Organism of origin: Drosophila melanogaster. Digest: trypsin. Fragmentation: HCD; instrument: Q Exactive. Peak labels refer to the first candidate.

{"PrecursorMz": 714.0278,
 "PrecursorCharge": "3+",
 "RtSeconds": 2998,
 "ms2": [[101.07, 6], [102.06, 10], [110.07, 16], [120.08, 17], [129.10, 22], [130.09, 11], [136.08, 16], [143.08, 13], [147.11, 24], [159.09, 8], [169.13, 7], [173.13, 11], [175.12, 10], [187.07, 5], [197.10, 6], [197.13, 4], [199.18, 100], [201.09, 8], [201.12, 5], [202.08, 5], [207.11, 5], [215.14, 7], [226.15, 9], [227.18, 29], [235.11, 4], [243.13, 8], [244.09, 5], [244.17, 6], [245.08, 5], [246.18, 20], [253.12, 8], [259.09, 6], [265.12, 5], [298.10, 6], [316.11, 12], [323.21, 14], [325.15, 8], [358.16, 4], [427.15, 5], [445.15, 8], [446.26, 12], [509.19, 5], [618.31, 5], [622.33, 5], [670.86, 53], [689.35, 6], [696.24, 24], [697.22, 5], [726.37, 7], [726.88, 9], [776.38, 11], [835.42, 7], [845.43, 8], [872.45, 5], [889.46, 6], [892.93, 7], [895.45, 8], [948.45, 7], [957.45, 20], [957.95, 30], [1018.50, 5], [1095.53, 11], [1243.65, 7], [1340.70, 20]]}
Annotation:
147.11  y1+
246.18  y2+
446.26  y4+
618.31  y6+
689.35  y7+
776.38  y8+
889.46  y9+
1018.50  y10+
1243.65  y12+
622.33  y12++
1340.70  y13+
670.86  y13++
835.42  y16++
892.93  y17++
957.45  y18++
227.18  b2+
726.37  b13++
129.10  y1-H2O+
130.09  y1-NH3+
948.45  y18-H2O++
199.18  a2+
173.13  int. LS-CO
187.07  int. DA
201.09  int. AE
201.12  int. LS
215.14  int. IE-CO
226.15  int. PK
243.13  int. IE
244.09  int. AGD
245.08  int. ED
259.09  int. EE
298.10  int. EDA-H2O
316.11  int. EDA
323.21  int. PPK
358.16  int. IED
445.15  int. EDAE
102.06  immonium E
726.88  b13++ iso1
957.95  y18++ iso1
Ranked matches: {"LIEDAEEPPKELSAGDAEVK": "99%"}
PTMs: none
Theoretical neutral mass: 2139.0583 Da
Bonds covered: 13 of 19
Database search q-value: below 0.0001
Source protein: Large ribosomal subunit protein mL45 (mRpL45, Q9VCX3)
Neutral mass: 2139.062 Da
Stretches of unproven order: A5-E7, P9-K10, G15-D16, A17-E18